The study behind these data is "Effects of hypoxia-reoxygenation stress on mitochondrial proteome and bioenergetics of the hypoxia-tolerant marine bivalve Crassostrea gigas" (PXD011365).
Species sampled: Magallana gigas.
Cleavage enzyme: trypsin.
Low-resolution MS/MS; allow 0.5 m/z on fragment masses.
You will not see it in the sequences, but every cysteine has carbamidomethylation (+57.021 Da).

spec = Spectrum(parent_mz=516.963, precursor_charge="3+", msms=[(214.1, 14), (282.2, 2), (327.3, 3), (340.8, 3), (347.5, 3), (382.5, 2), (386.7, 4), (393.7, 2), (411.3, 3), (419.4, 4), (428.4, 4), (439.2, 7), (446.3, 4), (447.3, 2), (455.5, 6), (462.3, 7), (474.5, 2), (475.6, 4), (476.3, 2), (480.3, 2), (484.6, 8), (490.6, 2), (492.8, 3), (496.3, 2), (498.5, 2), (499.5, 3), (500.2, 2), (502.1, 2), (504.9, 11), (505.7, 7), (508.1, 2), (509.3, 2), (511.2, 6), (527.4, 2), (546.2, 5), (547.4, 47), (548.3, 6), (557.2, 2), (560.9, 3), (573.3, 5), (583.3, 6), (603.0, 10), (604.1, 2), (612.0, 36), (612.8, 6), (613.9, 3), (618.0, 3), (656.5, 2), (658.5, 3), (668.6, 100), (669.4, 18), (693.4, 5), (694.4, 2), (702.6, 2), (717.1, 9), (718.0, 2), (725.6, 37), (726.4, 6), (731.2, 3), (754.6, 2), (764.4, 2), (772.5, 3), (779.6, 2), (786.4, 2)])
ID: VNIEGLHNVLELAK 0.99
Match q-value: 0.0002
Neutral mass: 1547.867 Da
Order not shown by the fragments: G5-L6, H7-V9, L10-K14
Fragment ions: b2 at 214.1 | b3 at 327.3 | y8++ at 462.3 | y10++ at 547.4 | y5 at 573.3 | y11-H2O++ at 603.0 | y11++ at 612.0 | y12++ at 668.6 | y13++ at 725.6